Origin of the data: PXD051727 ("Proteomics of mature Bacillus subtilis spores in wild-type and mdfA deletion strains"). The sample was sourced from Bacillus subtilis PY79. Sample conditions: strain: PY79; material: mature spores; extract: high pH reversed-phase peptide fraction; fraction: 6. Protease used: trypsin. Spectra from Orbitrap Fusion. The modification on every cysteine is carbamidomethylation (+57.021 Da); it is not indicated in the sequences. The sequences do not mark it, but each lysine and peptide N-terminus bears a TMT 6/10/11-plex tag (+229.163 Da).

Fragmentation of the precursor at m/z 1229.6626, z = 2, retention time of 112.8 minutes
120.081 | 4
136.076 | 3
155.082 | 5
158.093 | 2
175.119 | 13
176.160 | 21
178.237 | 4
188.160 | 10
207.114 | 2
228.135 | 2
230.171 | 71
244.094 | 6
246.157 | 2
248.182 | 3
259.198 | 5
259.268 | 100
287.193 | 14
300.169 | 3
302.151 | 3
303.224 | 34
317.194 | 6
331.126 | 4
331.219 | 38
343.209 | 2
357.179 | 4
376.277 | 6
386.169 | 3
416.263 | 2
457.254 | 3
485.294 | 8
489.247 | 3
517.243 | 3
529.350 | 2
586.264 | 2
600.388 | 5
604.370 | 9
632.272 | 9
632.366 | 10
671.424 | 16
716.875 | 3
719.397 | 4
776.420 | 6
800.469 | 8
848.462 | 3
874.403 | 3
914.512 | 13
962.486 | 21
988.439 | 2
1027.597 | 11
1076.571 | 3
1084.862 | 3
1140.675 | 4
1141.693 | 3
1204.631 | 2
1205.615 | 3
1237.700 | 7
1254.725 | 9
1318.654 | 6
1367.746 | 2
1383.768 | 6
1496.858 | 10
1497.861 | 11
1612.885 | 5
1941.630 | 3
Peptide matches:
  TPGFSGADLENLLNEAALVAAR (99%)
Modified residues: only the fixed ones; Elemental formula: C105[13C]4H177N28[15N]O35; Calculated monoisotopic mass: 2457.3066 Da; Share of listed intensity explained: 62%; Precursor neutral mass: 2457.311 Da
Fragment ions: immonium F at 120.081, internal PG at 155.082, y1-NH3 at 158.093, y1 at 175.119, internal NL at 228.135, tag ion at 230.171, internal EN at 244.094, y2 at 246.157, y3-NH3 at 300.169, internal PGF at 302.151, a1 at 303.224, y3 at 317.194, internal SGAD at 331.126, b1 at 331.219, internal LEN at 357.179, internal NEAA at 386.169, y4 at 416.263, b3 at 485.294, internal PGFSGA at 517.243, y5 at 529.350, y6 at 600.388, a4 at 604.370, b4 at 632.366, y7 at 671.424, b5 at 719.397, b6 at 776.420, y8 at 800.469, y9 at 914.512, b8 at 962.486, y10 at 1027.597, y11 at 1140.675, y12-NH3 at 1237.700, y12 at 1254.725, b11 at 1318.654, y13 at 1383.768, y14 at 1496.858, y14 isotope at 1497.861